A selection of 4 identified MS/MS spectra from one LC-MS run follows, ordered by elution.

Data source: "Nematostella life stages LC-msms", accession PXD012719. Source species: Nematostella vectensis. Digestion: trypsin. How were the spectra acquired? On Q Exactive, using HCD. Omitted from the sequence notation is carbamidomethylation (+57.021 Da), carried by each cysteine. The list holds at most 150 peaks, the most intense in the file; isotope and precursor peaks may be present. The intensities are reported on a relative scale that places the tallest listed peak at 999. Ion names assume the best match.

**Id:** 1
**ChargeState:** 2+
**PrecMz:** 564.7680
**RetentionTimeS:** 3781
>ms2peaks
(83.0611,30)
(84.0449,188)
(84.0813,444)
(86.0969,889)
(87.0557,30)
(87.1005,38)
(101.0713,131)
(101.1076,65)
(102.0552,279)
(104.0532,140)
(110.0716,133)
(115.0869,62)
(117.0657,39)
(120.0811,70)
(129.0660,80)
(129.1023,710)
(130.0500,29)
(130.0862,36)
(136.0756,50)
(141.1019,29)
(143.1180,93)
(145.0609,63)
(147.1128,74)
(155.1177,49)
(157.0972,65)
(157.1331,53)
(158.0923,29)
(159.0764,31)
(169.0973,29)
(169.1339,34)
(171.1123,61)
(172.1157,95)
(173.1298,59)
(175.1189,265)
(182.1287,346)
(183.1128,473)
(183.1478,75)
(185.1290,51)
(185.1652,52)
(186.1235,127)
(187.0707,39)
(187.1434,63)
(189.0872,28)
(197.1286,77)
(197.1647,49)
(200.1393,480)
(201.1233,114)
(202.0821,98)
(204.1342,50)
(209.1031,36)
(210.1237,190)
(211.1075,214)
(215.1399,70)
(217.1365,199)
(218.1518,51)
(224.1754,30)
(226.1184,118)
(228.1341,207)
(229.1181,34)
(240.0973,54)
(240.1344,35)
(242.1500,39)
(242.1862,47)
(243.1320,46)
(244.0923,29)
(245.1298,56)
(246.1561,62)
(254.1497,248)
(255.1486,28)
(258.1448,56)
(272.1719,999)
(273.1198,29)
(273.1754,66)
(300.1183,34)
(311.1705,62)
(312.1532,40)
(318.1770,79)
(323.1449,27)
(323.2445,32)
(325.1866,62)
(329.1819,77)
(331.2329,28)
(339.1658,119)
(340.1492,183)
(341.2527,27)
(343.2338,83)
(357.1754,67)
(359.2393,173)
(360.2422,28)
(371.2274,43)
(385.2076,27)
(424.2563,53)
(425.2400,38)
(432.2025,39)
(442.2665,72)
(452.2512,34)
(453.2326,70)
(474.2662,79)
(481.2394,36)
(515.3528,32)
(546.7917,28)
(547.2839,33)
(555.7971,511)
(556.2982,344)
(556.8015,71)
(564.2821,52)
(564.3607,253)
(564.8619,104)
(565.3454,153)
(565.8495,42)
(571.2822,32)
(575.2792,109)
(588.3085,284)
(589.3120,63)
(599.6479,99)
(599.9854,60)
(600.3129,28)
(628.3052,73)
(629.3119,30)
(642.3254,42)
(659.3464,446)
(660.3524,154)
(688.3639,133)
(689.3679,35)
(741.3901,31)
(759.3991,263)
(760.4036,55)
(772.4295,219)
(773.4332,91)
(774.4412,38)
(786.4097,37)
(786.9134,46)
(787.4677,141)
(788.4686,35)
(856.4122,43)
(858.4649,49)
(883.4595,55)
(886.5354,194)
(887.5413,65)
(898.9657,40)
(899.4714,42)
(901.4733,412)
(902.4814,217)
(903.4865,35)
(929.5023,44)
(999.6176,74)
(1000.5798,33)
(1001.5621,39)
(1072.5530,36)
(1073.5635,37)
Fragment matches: y1 +K at 147.1128 | y2 +G at 204.1342 | y3 +N at 318.1770 | y4 +Y at 481.2394 | y5 +F at 628.3052 | y6 +I at 741.3901 | y7 +D at 856.4122 | b2 +SG at 145.0609 | b3 +G at 202.0821 | b4 +A at 273.1198 | y1-H2O at 129.1023 | y1-NH3 at 130.0862 | y2-H2O at 186.1235 | a2 at 117.0657 | immonium K-NH3 at 84.0813 | immonium L/I at 86.0969 | immonium N at 87.0557 | immonium K at 101.1076 | immonium F at 120.0811 | immonium Y at 136.0756 | immonium L/I iso1 at 87.1005 | y5 iso1 at 629.3119
Possible identities:
#1 SGGADIFYNGK (prob. 90%)
Calculated mass: 1127.5247 Da; Precursor error: -2.9 ppm; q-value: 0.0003; From protein: Gamma-glutamyltransferase (NEMVEDRAFT_v1g100407, A7S179); Precursor neutral mass: 1127.521 Da

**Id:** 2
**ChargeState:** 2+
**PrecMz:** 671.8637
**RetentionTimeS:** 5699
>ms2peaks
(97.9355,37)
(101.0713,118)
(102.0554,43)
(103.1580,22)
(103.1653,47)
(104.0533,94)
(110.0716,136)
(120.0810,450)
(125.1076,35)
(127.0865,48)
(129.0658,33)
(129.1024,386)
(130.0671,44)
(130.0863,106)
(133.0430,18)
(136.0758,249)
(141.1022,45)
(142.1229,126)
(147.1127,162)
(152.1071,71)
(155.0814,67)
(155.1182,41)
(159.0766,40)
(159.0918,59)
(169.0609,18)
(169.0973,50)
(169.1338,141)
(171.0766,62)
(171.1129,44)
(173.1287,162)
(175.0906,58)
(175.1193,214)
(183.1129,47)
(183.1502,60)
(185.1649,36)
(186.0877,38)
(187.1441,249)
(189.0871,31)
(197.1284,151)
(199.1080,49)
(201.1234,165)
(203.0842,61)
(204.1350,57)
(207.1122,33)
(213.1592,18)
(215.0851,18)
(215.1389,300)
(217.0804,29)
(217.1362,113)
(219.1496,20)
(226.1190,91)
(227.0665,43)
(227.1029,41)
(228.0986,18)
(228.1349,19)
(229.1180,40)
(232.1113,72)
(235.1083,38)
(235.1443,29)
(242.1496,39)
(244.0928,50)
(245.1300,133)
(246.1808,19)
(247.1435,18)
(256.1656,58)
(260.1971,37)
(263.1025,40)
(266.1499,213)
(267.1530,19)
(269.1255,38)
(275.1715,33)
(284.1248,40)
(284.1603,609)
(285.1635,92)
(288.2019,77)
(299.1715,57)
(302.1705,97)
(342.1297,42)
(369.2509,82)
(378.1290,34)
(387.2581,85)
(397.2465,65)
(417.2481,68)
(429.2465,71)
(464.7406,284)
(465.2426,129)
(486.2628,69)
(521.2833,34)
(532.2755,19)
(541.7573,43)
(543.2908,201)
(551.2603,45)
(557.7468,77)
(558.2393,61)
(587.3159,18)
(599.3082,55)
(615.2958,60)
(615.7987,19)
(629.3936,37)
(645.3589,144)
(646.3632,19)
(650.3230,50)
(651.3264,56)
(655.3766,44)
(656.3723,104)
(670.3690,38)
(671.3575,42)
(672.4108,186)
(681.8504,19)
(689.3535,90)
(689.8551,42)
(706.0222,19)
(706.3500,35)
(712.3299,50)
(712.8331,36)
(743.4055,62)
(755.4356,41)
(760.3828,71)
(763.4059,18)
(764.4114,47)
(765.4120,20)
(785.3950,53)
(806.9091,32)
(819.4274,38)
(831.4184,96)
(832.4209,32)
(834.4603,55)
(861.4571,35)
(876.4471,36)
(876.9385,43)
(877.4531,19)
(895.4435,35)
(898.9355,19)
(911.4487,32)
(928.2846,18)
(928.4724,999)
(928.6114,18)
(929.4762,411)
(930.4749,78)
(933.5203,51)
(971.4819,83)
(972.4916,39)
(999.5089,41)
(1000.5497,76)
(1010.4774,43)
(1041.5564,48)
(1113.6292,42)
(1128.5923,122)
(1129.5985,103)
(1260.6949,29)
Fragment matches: y1 +R at 175.1193 | y2 +L at 288.2019 | y3 +E at 417.2481 | y4 +D at 532.2755 | y5 +L at 645.3589 | y6 +D at 760.3828 | y7 +A at 831.4184 | y8 +P at 928.4724 | y8^2 at 464.7406 | y9 +L at 1041.5564 | y9^2 at 521.2833 | y10 +S at 1128.5923 | b2 +LT at 215.1389 | b3 +S at 302.1705 | y8-NH3 at 911.4487 | b2-H2O at 197.1284 | b3-H2O at 284.1603 | b4-H2O at 397.2465 | a2 at 187.1441 | int PAD at 284.1248 | immonium E at 102.0554 | b3-H2O iso1 at 285.1635 | y8^2 iso1 at 465.2426 | y5 iso1 at 646.3632 | y7 iso1 at 832.4209 | y8 iso1 at 929.4762 | y8 iso2 at 930.4749 | y10 iso1 at 1129.5985
Possible identities:
#1 LTSLPADLDELR (prob. 99%)
Calculated mass: 1341.7140 Da; Precursor error: -0.9 ppm; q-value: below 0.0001; From protein: E3 ubiquitin-protein ligase LRSAM1 (NEMVEDRAFT_v1g241634, A7RYU6); Precursor neutral mass: 1341.713 Da

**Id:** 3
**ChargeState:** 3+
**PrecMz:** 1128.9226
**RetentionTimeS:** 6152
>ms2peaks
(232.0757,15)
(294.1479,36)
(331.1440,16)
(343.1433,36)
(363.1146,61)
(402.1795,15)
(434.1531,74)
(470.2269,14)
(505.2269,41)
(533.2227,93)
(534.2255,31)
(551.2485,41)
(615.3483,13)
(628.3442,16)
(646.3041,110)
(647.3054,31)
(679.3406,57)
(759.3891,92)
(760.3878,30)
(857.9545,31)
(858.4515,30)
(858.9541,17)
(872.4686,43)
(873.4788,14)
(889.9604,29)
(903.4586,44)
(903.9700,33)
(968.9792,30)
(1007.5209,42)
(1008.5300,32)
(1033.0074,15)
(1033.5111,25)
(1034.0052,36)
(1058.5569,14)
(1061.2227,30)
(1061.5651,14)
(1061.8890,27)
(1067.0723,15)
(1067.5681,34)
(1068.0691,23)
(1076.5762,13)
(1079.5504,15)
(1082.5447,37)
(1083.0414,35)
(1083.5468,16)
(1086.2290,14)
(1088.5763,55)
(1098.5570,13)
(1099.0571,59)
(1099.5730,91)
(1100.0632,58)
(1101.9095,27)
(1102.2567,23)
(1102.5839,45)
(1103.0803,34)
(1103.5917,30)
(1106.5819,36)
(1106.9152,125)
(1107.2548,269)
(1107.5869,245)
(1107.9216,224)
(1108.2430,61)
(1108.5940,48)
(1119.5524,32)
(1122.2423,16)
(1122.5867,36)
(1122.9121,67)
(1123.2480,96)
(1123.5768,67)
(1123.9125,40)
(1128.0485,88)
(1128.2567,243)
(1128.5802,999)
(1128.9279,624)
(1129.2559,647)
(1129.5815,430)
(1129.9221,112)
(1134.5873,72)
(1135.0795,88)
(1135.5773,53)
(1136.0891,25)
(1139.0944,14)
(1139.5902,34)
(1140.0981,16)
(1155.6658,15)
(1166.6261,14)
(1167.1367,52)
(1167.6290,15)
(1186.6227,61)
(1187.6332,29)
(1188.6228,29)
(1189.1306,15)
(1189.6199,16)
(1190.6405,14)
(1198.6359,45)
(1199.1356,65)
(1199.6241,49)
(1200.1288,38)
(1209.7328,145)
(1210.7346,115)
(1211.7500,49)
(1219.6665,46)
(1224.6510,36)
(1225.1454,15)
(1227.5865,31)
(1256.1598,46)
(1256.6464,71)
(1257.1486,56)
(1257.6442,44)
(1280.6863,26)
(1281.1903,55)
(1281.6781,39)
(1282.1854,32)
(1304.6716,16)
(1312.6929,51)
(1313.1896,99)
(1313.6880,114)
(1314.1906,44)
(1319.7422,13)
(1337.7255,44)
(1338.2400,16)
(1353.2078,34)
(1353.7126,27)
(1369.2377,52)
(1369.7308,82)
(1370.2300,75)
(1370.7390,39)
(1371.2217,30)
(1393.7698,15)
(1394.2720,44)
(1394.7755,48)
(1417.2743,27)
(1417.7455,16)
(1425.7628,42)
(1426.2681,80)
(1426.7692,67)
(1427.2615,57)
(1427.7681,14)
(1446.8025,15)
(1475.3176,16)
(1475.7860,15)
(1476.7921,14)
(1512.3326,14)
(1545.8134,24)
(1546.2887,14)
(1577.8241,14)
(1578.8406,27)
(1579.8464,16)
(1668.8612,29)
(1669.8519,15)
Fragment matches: y2 +M[Oxidation]K at 294.1479 | y4 +QE at 551.2485 | y5 +K at 679.3406 | b3 +MAC at 363.1146 | b4 +A at 434.1531 | b5 +V at 533.2227 | b6 +L at 646.3041 | b7 +L at 759.3891 | b8 +L at 872.4686 | b11 +DKA at 1186.6227 | b15 at 1668.8612 | b16^2 +H at 903.4586 | b25^2 at 1417.7455 | b27^2 +QE at 1546.2887 | y5-CH4SO at 615.3483 | y10-NH3 at 1188.6228 | y22-H2O^2 at 1304.6716 | b10-NH3 at 1098.5570 | a5 at 505.2269 | prec-CH4SO^3 at 1107.5869 | int CAV at 331.1440 | int ACAV at 402.1795 | b5 iso1 at 534.2255 | b6 iso1 at 647.3054 | b7 iso1 at 760.3878 | b8 iso1 at 873.4788 | prec-CH4SO^3 iso1 at 1107.9216 | b11 iso1 at 1187.6332 | y10-NH3 iso1 at 1189.6199 | b15 iso1 at 1669.8519
Possible identities:
#1 MACAVLLLDKAPTFHHM[Oxidation]QVLVNTVKQEM[Oxidation]K (prob. 90%)
Calculated mass: 3383.7226 Da; Precursor error: +6.9 ppm; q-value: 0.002; From protein: Vitellogenin (NEMVEDRAFT_v1g205229, A7S177); Precursor neutral mass: 3383.746 Da

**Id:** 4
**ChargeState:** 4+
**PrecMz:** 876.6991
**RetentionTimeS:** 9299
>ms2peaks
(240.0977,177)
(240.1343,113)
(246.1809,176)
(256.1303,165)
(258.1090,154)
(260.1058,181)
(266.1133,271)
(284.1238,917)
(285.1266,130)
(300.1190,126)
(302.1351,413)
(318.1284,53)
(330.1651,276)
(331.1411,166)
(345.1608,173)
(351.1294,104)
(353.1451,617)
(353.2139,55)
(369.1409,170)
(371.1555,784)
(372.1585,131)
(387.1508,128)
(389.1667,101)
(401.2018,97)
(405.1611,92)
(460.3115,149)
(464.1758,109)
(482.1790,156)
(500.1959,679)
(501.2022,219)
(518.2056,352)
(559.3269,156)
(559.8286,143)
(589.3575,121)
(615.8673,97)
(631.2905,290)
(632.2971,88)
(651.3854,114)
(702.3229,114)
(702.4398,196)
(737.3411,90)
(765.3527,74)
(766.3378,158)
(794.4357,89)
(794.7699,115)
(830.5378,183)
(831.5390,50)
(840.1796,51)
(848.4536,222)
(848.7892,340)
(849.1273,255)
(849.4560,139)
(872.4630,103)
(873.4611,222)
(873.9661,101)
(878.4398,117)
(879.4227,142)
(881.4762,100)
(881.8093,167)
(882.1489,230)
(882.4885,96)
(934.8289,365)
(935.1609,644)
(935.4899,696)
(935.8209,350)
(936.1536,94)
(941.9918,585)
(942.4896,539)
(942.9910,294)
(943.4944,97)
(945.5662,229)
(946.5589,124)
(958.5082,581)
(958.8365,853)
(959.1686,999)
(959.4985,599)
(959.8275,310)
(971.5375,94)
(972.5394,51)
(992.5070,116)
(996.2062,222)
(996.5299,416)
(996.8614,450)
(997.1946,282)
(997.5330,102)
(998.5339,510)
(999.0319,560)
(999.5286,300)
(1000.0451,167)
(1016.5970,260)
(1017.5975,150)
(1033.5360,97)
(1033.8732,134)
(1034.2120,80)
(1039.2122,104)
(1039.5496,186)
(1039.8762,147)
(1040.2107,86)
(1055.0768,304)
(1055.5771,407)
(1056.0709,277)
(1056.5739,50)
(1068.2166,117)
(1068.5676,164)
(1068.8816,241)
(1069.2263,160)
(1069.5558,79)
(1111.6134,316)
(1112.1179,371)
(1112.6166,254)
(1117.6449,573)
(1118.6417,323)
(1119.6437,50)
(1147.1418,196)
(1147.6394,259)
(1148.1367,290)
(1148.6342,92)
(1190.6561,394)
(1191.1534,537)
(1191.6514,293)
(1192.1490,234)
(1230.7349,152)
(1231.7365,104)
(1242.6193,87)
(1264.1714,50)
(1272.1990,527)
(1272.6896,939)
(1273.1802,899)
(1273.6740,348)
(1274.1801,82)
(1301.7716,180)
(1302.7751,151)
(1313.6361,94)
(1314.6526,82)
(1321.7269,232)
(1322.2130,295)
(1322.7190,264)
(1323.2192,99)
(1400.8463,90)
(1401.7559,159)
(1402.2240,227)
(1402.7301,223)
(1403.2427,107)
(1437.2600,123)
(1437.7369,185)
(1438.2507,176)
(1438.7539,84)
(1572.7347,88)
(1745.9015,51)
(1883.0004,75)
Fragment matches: y2 +VK at 246.1809 | y4 +TL at 460.3115 | y5 +E at 589.3575 | y6 +I at 702.4398 | y7 +K at 830.5378 | y8 +D at 945.5662 | y9 +A at 1016.5970 | y10 +T at 1117.6449 | y10^2 at 559.3269 | y11 +I at 1230.7349 | y11^2 at 615.8673 | y12 +A at 1301.7716 | y12^2 at 651.3854 | y13 +V at 1400.8463 | y16 +DDD at 1745.9015 | y16^2 at 873.4611 | y17 +H at 1883.0004 | y17^2 at 941.9918 | y18^2 +L at 998.5339 | y19^2 +I at 1055.0768 | y20^2 +L at 1111.6134 | y21^2 +A at 1147.1418 | y22^2 +S at 1190.6561 | y23^2 +Y at 1272.1990 | y23^3 at 848.4536 | y24^2 +V at 1321.7269 | y24^3 at 881.4762 | y25^2 +C at 1401.7559 | y25^3 at 934.8289 | y26^2 +A at 1437.2600 | y26^3 at 958.5082 | y27^3 +L at 996.2062 | y28^3 +E at 1039.2122 | y29^3 +S at 1068.2166 | b3 +[Acetyl]-AST at 302.1351 | b4 +S at 389.1667 | b5 +E at 518.2056 | b6 +L at 631.2905 | b7 +A at 702.3229 | b3-H2O at 284.1238 | b4-H2O at 371.1555 | b5-H2O at 500.1959 | int CV at 260.1058 | int TSE-H2O at 300.1190 | int TSE at 318.1284 | int SEL at 330.1651 | int ACV at 331.1411 | int LAC at 345.1608 | int SELA at 401.2018 | int STSE at 405.1611 | b3-H2O iso1 at 285.1266 | b4-H2O iso1 at 372.1585 | b5-H2O iso1 at 501.2022 | y10^2 iso1 at 559.8286 | b6 iso1 at 632.2971 | y7 iso1 at 831.5390 | y23^3 iso1 at 848.7892 | y23^3 iso2 at 849.1273 | y23^3 iso3 at 849.4560 | y16^2 iso1 at 873.9661 | y24^3 iso1 at 881.8093 | y24^3 iso2 at 882.1489 | y24^3 iso3 at 882.4885 | y25^3 iso1 at 935.1609 | y25^3 iso2 at 935.4899 | y25^3 iso3 at 935.8209 | y17^2 iso1 at 942.4896 | y17^2 iso2 at 942.9910 | y17^2 iso3 at 943.4944 | y26^3 iso1 at 958.8365 | y26^3 iso2 at 959.1686 | y26^3 iso3 at 959.4985 | y18^2 iso1 at 999.0319 | y18^2 iso2 at 999.5286 | y9 iso1 at 1017.5975 | y28^3 iso1 at 1039.5496 | y28^3 iso2 at 1039.8762 | y28^3 iso3 at 1040.2107 | y19^2 iso1 at 1055.5771 | y19^2 iso2 at 1056.0709 | y19^2 iso3 at 1056.5739 | y20^2 iso1 at 1112.1179 | y20^2 iso2 at 1112.6166 | y10 iso1 at 1118.6417 | y10 iso2 at 1119.6437 | y21^2 iso1 at 1147.6394 | y21^2 iso2 at 1148.1367 | y21^2 iso3 at 1148.6342 | y22^2 iso1 at 1191.1534 | y22^2 iso2 at 1191.6514 | y22^2 iso3 at 1192.1490 | y11 iso1 at 1231.7365 | y23^2 iso1 at 1272.6896 | y23^2 iso2 at 1273.1802 | y23^2 iso3 at 1273.6740 | y12 iso1 at 1302.7751
Possible identities:
#1 [Acetyl]-ASTSELACVYSALILHDDDVAITADKIETLVK (prob. 99%)
Calculated mass: 3502.7753 Da; Precursor error: -2.3 ppm; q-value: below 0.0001; From protein: Large ribosomal subunit protein P1 (NEMVEDRAFT_v1g186829, A7S837); Precursor neutral mass: 3502.767 Da